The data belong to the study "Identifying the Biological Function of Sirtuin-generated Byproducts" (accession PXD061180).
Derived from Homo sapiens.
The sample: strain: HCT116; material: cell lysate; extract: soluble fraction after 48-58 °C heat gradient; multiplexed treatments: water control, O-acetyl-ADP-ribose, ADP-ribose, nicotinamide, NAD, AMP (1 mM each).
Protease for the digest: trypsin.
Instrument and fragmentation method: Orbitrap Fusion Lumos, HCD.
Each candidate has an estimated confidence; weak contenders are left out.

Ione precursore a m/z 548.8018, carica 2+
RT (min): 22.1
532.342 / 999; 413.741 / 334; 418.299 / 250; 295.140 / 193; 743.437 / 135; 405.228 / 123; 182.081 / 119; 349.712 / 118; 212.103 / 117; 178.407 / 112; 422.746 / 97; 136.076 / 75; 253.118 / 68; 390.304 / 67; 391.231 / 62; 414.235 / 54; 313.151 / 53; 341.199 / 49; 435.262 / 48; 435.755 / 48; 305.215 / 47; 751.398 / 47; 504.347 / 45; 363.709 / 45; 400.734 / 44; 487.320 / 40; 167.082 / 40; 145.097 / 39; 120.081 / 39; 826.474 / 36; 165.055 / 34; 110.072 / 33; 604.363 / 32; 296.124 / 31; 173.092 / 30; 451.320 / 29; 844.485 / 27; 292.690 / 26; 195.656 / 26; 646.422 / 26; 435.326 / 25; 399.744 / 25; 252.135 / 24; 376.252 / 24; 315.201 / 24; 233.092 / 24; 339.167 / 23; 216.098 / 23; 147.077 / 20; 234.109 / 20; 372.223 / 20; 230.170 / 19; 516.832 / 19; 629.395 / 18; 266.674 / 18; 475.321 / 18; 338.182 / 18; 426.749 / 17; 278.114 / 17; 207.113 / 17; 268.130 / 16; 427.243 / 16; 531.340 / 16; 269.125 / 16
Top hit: (tmtpro)-INPNTAY
Match probability: 99%
PTMs: a TMTpro tag on the N-terminus
Chemical formula: C43[13C]7H78N10[15N]2O15
Monoisotopic mass: 1095.5885 Da
Mass error: +0.5 ppm
Explained intensity: 54%
Backbone bonds with an ion: 6 of 6
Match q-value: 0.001
Precursor neutral mass: 1095.589 Da
Fragment assignments:
ion	m/z
b2	532.342
b1	418.299
internal PNT-H2O	295.140
b4	743.437
y1	182.081
internal NP	212.103
imm Y	136.076
y2	253.118
a1	390.304
internal PNT	313.151
intact tag	305.215
a2	504.347
internal TA-CO	145.097
b5-H2O	826.474
internal TA	173.092
b5	844.485
internal NT	216.098
b3	629.395